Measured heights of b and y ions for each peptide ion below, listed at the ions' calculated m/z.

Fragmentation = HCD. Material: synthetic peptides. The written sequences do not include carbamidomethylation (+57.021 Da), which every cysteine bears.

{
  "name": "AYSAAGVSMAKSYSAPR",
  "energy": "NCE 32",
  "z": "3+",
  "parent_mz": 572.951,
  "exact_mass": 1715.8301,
  "mzs": [175.119, 235.108, 272.172, 297.156, 322.140, 343.209, 393.177, 404.719, 430.241, 440.238, 464.214, 505.758, 549.274, 593.304, 598.808, 627.319, 662.838, 680.336, 698.356, 707.336, 723.340, 741.872, 808.431, 823.404, 879.468, 1010.509, 1097.541, 1196.609, 1253.631, 1324.668],
  "intensities": [7, 31, 7, 3, 10, 4, 2, 4, 11, 3, 1, 5, 34, 12, 11, 51, 59, 36, 34, 1, 1, 100, 21, 5, 22, 13, 34, 3, 4, 1],
  "assignment": ["y1+", "b2+", "y2+", "y5++", "b3+", "y3+", "b4+", "y7++", "y4+", "y8++", "b5+", "y9++", "y10++", "y5+", "y11++", "y12++", "y13++", "y6+", "y14++", "b8+", "b15++", "y15++", "y7+", "y16++", "y8+", "y9+", "y10+", "y11+", "y12+", "y13+"]
}

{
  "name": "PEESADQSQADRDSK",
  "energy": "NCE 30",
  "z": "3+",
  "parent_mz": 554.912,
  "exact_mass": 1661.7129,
  "mzs": [147.113, 227.103, 234.145, 253.140, 356.145, 410.201, 443.177, 453.717, 505.273, 514.214, 517.747, 575.260, 610.779, 620.300, 629.241, 654.295, 691.337, 715.295, 718.816, 757.300, 783.337, 819.396, 906.428],
  "intensities": [8, 55, 81, 9, 19, 6, 7, 8, 4, 7, 18, 10, 11, 8, 22, 38, 26, 66, 100, 4, 83, 13, 13],
  "assignment": ["y1+", "b2+", "y2+", "y4++", "b3+", "y7++", "b4+", "y8++", "y4+", "b5+", "y9++", "y10++", "y11++", "y5+", "b6+", "y12++", "y6+", "b13++", "y13++", "b7+", "y14++", "y7+", "y8+"]
}

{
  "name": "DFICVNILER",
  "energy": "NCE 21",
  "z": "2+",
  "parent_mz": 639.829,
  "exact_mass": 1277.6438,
  "mzs": [175.119, 263.103, 304.162, 376.187, 417.246, 452.239, 508.781, 530.330, 536.217, 582.316, 635.286, 644.373, 743.441, 862.413, 903.472, 975.497, 1016.556],
  "intensities": [4, 58, 9, 29, 13, 11, 70, 5, 11, 2, 8, 43, 36, 7, 100, 2, 24],
  "assignment": ["y1+", "b2+", "y2+", "b3+", "y3+", "y7++", "y8++", "y4+", "b4+", "y9++", "b5+", "y5+", "y6+", "b7+", "y7+", "b8+", "y8+"]
}

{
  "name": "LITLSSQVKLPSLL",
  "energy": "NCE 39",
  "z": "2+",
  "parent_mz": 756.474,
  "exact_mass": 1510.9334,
  "mzs": [132.102, 227.175, 245.186, 328.223, 332.218, 429.271, 441.307, 528.339, 542.355, 615.371, 643.390, 670.450, 743.430, 769.518, 842.498, 897.577, 970.593, 984.609, 1071.641, 1083.677, 1267.762, 1285.773],
  "intensities": [8, 100, 24, 56, 4, 55, 5, 7, 12, 7, 39, 14, 3, 4, 3, 1, 2, 2, 2, 6, 1, 1],
  "assignment": ["y1+", "b2+", "y2+", "b3+", "y3+", "y4+", "b4+", "b5+", "y5+", "b6+", "y12++", "y6+", "b7+", "y7+", "b8+", "y8+", "b9+", "y9+", "y10+", "b10+", "b12+", "y12+"]
}

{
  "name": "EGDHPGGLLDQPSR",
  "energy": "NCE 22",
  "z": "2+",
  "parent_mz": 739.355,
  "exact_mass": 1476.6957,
  "mzs": [175.119, 359.204, 439.157, 487.262, 520.280, 588.810, 674.834, 763.337, 876.421, 942.500, 991.448, 1039.553, 1119.506],
  "intensities": [7, 5, 63, 80, 4, 23, 31, 4, 4, 6, 52, 100, 5],
  "assignment": ["y1+", "y3+", "b4+", "y4+", "y10++", "y11++", "y13++", "b8+", "b9+", "y9+", "b10+", "y10+", "b11+"]
}